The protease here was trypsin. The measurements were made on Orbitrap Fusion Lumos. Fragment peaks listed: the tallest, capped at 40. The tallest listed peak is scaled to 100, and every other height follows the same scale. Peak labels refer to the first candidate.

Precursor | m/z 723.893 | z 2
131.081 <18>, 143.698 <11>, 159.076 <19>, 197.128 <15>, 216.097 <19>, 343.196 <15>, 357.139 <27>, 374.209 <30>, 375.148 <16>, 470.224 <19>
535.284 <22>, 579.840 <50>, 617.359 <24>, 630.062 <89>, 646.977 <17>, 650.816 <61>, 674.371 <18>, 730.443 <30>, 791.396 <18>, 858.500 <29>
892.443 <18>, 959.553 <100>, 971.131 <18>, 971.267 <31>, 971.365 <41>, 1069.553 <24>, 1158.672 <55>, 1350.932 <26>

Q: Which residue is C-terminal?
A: Lysine, written K.

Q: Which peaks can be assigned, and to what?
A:
y5	617.359
y6	730.443
y7	858.500
y8	959.553
b2	159.076
b4	375.148
b4-H2O	357.139
b5-H2O	470.224
a2	131.081
int LTQ	343.196

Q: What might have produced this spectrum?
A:
1. SATDLTQLQQITK (firm, 99%)

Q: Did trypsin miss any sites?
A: Missed cleavages: none.

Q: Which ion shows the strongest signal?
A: What appears at m/z 959.553 is y8, namely the last 8 residues (TQLQQITK), charge 1+.

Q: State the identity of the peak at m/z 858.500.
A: m/z 858.500 = y7; the last 7 residues (QLQQITK), charge 1+.